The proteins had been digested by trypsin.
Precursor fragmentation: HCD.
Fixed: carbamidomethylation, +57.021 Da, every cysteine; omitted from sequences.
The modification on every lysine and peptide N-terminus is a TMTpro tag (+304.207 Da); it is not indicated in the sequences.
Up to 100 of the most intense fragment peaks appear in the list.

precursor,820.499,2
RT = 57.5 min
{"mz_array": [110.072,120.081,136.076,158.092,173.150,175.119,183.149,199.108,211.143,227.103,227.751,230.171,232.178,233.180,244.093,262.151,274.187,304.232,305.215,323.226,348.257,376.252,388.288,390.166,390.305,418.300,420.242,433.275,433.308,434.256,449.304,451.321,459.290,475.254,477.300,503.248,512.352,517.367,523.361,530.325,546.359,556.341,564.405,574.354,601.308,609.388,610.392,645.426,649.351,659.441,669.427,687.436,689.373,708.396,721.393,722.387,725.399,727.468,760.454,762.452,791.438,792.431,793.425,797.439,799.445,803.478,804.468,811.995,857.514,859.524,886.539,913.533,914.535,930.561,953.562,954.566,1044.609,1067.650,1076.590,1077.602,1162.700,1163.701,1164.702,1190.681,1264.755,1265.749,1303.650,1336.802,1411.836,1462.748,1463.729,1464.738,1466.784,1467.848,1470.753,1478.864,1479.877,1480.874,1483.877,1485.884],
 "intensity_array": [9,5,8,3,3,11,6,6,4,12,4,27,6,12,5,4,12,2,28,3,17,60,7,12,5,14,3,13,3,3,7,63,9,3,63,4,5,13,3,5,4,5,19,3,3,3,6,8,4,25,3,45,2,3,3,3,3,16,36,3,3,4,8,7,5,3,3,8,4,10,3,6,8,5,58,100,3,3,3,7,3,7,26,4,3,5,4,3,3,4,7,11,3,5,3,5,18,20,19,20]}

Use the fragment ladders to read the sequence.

Given a precursor m/z of 820.499 and a charge of 2+, the neutral mass equals 1638.983 Da.

The y series goes from the C-terminus, and its starting value is water plus a proton (19.018):
y1 451.321: +432.303 = K(+304.21)
y2 564.405: +113.084 = L/I
y3 727.468: +163.063 = Y
y5 953.562: +226.094 = a gap that could be E + P
y7 1163.701: +210.139 = a gap that could be L/I + P
y8 1264.755: +101.054 = T
Last y -> MH+ (whole peptide): 375.24 = A with the terminal +304.21

b ladder as read from the N-terminus, with a proton (1.007) as the base:
b1 376.252: +375.245 = A with the terminal +304.21
b2 477.300: +101.048 = T
b3 574.354: +97.054 = P
b4 687.436: +113.082 = L/I
b6 913.533: +226.097 = a gap that could be E + P
b7 1076.590: +163.057 = Y
From the last b ion to the whole peptide (MH+ - H2O): 545.39 = a gap that could be K(+304.21) + L/I

Partial sequence: ATPL<226.097>YLK. L = Leu or Ile.

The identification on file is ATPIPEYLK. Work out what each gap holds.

- PE: calculated 226.095, observed 226.097
Whole peptide: calculated 1638.984 Da, measured 1638.983.

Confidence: 0.99
Annotation: 136.076 immonium Y | 305.215 tag ion | 348.257 a1 | 376.252 b1 | 390.166 PEY internal | 420.242 y4-NH3++ | 433.308 y1-H2O | 449.304 a2 | 451.321 y1 | 459.290 b2-H2O | 477.300 b2 | 503.248 IPEY internal | 546.359 a3 | 556.341 b3-H2O | 564.405 y2 | 574.354 b3 | 659.441 a4 | 669.427 b4-H2O | 687.436 b4 | 727.468 y3 | 811.995 parent-NH3++ | 913.533 b6 | 953.562 y5 | 1076.590 b7 | 1163.701 y7 | 1264.755 y8